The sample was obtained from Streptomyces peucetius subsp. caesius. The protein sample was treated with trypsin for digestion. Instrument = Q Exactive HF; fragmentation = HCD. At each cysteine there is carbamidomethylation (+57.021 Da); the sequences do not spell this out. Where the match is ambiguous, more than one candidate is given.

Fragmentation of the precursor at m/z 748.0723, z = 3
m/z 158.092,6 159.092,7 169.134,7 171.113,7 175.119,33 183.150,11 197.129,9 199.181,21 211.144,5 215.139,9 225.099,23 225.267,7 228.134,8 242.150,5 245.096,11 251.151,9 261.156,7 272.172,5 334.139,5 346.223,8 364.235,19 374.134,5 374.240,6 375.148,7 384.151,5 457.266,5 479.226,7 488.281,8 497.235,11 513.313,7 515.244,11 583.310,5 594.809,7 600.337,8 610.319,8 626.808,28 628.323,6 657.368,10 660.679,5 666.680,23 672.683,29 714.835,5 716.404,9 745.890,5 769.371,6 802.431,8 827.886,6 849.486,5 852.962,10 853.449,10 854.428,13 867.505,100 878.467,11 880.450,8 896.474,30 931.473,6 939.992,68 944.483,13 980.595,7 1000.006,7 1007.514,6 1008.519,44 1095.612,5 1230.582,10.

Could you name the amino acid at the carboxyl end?
Residue: arginine (R).

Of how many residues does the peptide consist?
Residue count: 19.

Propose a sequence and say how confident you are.
IIHSSTLYLNRPMVELAER (high)

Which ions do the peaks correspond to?
158.092 y1-NH3, 175.119 y1, 199.181 a2, 346.223 b3-H2O, 364.235 b3, 488.281 y4, 672.683 y17^3, 716.404 y6, 745.890 y12^2, 802.431 y13^2, 852.962 y14^2, 896.474 y15^2, 931.473 y16-NH3^2, 939.992 y16^2, 944.483 y8, 1000.006 y17-NH3^2, 1008.519 y17^2